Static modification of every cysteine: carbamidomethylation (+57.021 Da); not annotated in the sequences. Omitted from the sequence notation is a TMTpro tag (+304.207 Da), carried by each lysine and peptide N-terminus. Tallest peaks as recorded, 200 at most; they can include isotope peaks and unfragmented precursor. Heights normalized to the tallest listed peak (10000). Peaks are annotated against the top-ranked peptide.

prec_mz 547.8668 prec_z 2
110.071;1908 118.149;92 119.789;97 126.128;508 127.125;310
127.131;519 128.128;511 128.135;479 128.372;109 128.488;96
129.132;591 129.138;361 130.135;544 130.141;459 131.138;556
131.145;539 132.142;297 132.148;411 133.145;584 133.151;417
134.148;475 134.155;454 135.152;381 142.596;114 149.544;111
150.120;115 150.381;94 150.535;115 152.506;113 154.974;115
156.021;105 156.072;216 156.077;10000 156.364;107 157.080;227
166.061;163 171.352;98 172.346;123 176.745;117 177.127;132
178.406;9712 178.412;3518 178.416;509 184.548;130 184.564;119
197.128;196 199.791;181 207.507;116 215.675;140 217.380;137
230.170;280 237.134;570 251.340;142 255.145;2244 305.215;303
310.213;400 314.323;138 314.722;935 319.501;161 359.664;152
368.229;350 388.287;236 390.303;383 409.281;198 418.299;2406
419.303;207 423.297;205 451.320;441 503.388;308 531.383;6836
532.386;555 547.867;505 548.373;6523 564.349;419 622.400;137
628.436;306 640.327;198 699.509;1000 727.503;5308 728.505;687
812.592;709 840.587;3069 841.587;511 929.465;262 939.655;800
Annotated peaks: 156.077 [y1 +H], 255.145 [y2 +V], 368.229 [y3 +L], 564.349 [y5 +PV], 418.299 [b1 +L], 531.383 [b2 +L], 628.436 [b3 +P], 727.503 [b4 +V], 840.587 [b5 +L], 939.655 [b6 +V], 237.134 [y2-H2O], 390.303 [a1], 503.388 [a2], 699.509 [a4], 812.592 [a5], 547.867 [parent²⁺], 197.128 [PV internal], 310.213 [LPV internal], 409.281 [PVLV internal], 423.297 [LPVL internal], 110.071 [immonium H], 305.215 [whole tag], 126.128 [reporter ion], 127.125 [reporter ion], 127.131 [reporter ion], 128.128 [reporter ion], 128.135 [reporter ion], 129.132 [reporter ion], 129.138 [reporter ion], 130.135 [reporter ion], 130.141 [reporter ion], 131.138 [reporter ion], 131.145 [reporter ion], 132.142 [reporter ion], 132.148 [reporter ion], 133.145 [reporter ion], 133.151 [reporter ion], 134.148 [reporter ion], 134.155 [reporter ion], 135.152 [reporter ion], 157.080 [y1 iso1], 419.303 [b1 iso1], 532.386 [b2 iso1], 728.505 [b4 iso1], 841.587 [b5 iso1]
Best candidate: LLPVLVH (0.99)
PTMs: only the fixed ones; Chemical formula: C47[13C]7H92N10[15N]2O11; Theoretical neutral mass: 1093.7184 Da; Precursor mass error: +0.6 ppm; Share of listed intensity explained: 65%; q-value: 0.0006; Taxon: Homo sapiens; Termini: one end was not made by the enzyme

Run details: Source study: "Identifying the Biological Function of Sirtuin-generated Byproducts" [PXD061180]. The biological material was derived from Homo sapiens. Sample conditions: strain: HCT116; material: cell lysate; extract: soluble fraction after 48-58 °C heat gradient; multiplexed treatments: water control, O-acetyl-ADP-ribose, ADP-ribose, nicotinamide, NAD, AMP (1 mM each). Enzyme used for proteolysis: trypsin. Acquired on Orbitrap Fusion Lumos with HCD.